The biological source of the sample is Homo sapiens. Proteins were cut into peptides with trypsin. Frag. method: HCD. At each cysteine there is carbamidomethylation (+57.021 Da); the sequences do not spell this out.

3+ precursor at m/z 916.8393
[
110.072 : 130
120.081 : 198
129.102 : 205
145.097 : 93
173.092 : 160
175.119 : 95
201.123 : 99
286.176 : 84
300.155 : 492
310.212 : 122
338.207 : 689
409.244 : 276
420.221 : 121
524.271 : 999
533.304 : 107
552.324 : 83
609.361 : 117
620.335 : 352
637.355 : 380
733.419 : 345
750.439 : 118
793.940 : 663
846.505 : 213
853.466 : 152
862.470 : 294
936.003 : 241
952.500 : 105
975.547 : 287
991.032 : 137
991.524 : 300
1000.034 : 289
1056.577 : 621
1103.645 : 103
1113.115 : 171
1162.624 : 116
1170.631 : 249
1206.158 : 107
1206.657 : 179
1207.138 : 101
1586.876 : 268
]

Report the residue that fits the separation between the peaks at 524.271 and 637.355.
The two peaks differ by 113.084; this matches leucine or isoleucine (L/I), residue mass 113.084.

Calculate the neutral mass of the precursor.
Computed: 2747.496 Da. Method: (m/z − 1.00728) × 3.

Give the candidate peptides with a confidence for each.
- [Gln->pyro-Glu]-QLLADIIQFHPGDTLKEILSLSASR 99%

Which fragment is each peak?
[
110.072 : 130 imm. H
120.081 : 198 imm. F
129.102 : 205 unknown
145.097 : 93 unknown
173.092 : 160 unknown
175.119 : 95 y1
201.123 : 99 int LS
286.176 : 84 unknown
300.155 : 492 int LAD
310.212 : 122 a3
338.207 : 689 b3
409.244 : 276 b4
420.221 : 121 y4
524.271 : 999 b5
533.304 : 107 y5
552.324 : 83 y10²⁺
609.361 : 117 a6
620.335 : 352 y6
637.355 : 380 b6
733.419 : 345 y7
750.439 : 118 b7
793.940 : 663 y15²⁺
846.505 : 213 y8
853.466 : 152 y16-H2O²⁺
862.470 : 294 y16²⁺
936.003 : 241 y17²⁺
952.500 : 105 unknown
975.547 : 287 y9
991.032 : 137 y18-H2O²⁺
991.524 : 300 y18-NH3²⁺
1000.034 : 289 y18²⁺
1056.577 : 621 y19²⁺
1103.645 : 103 y10
1113.115 : 171 y20²⁺
1162.624 : 116 b10
1170.631 : 249 y21²⁺
1206.158 : 107 y22²⁺
1206.657 : 179 y22²⁺ 13C
1207.138 : 101 unknown
1586.876 : 268 y15
]

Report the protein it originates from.
Ras GTPase-activating-like protein IQGAP3 (IQGAP3, Q86VI3), residues 1371 to 1395.

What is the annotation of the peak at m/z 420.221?
You are looking at y4 at m/z 420.221, which corresponds to the last 4 residues (SASR), charge 1+.

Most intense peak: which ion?
The annotation at m/z 524.271 is b5, which stands for the first 5 residues (QLLAD), charge 1+.